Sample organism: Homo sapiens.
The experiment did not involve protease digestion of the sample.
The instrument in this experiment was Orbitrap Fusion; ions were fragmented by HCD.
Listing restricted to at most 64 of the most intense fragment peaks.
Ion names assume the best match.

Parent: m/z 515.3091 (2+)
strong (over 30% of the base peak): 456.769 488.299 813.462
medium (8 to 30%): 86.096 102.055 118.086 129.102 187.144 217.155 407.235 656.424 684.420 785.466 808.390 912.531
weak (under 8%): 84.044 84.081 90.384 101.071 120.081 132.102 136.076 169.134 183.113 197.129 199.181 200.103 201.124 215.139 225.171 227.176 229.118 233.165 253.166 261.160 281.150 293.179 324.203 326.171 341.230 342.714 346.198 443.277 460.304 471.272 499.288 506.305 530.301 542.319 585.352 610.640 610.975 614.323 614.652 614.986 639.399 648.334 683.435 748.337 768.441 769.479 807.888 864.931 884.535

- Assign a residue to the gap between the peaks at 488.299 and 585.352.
  The two peaks differ by 97.053; this matches proline (P), residue mass 97.053.

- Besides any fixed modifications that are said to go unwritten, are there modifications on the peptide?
  No.

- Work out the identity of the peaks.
  118.086 [y1 +V]; 217.155 [y2 +V]; 346.198 [y3 +E]; 542.319 [y5 +PV]; 341.230 [b3 +RLA]; 488.299 [b4 +F]; 585.352 [b5 +P]; 293.179 [b5²⁺]; 684.420 [b6 +V]; 342.714 [b6²⁺]; 813.462 [b7 +E]; 407.235 [b7²⁺]; 912.531 [b8 +V]; 456.769 [b8²⁺]; 253.166 [b2-NH3]; 324.203 [b3-NH3]; 471.272 [b4-NH3]; 460.304 [a4]; 656.424 [a6]; 785.466 [a7]; 884.535 [a8]; 506.305 [parent-H2O²⁺]; 169.134 [int(PV-CO)]; 197.129 [int(PV)]; 201.124 [int(VE-CO)]; 229.118 [int(VE)]; 326.171 [int(PVE)]; 84.044 [E-H2O immonium]; 86.096 [L/I immonium]; 102.055 [E immonium]; 120.081 [F immonium]

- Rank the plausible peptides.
  RLAFPVEVV
Estimated confidence: almost certain, 99%

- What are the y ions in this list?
  y1, y2, y3 and y5.

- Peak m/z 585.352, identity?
  Assignment for m/z 585.352: b5, i.e. the first 5 residues (RLAFP), charge 1+.